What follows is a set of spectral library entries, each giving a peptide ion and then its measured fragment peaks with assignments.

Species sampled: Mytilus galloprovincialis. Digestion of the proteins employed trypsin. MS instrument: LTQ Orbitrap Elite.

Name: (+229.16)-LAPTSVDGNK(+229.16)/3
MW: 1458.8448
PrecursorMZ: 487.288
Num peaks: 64
102.055 76
110.071 499
120.080 46
136.075 147
155.081 48
159.113 96
167.093 42
175.119 69
188.160 40
230.170 897 cleaved tag
248.180 51
253.241 821
255.248 51
257.254 811
261.268 910
315.260 82 a1
330.269 61
331.219 85
343.253 270 b1
358.229 222
376.275 398 y1
386.296 91 a2
393.234 112
414.290 999 b2
448.734 53
459.274 208
463.306 48
464.270 106
473.292 56 y2-NH3
481.297 70
505.318 127
532.237 43
540.314 51
542.210 44
547.339 523 y3
551.302 126
564.332 54
568.363 65
585.401 60
592.328 589
594.380 111 b4-H2O
610.269 46
612.392 266 b4
618.400 200
622.374 56
643.433 111
644.358 88 y4-H2O
650.372 88
662.366 599 y4
671.428 356 a5
681.412 410 b5-H2O
699.422 333 b5
705.058 60
706.268 47
731.485 88
743.418 63 y5-H2O
749.438 80
850.527 55
886.369 57
926.846 54
979.628 235
1134.216 64
1144.660 71
1246.869 60
Assignment confidence: 0.99